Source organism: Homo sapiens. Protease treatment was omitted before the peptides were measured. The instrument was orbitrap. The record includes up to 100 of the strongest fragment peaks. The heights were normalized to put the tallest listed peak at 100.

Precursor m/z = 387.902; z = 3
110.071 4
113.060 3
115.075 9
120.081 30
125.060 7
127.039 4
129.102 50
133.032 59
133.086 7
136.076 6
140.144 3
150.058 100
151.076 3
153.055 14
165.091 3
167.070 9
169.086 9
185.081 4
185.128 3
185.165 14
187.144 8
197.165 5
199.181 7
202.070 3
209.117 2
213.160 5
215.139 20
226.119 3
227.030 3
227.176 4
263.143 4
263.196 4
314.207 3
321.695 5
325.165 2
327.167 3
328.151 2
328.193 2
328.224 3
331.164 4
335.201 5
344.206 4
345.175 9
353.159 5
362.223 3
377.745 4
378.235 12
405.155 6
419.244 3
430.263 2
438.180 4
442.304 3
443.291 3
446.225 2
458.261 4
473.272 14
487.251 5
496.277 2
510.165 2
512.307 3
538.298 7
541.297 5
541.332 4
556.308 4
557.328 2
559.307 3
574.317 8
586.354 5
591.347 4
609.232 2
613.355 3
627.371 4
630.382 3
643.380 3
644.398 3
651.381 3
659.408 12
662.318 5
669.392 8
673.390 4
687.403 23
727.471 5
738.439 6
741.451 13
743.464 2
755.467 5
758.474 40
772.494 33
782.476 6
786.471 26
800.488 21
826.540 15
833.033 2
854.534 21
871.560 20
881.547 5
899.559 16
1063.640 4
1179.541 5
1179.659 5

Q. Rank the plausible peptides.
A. KTDKTLVLLM - 99%

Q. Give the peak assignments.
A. y1 (150.06) | y2 (263.14) | int(TLV) (314.21) | b3-H2O (327.17) | b3-NH3 (328.15) | b6-H2O++ (335.20) | b6++ (344.21) | b3 (345.18) | int(KTLV) (442.30) | int(TDKT) (446.23) | y8-NH3++ (458.26) | b4 (473.27) | b5-H2O (556.31) | b5 (574.32) | a6 (659.41) | b6-H2O (669.39) | b6 (687.40) | a7 (758.47) | b7 (786.47) | y7-NH3 (800.49) | a8 (871.56) | b8-H2O (881.55) | b8 (899.56)

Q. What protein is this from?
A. Profilin-1 (PFN1, P07737), residues 105 to 114.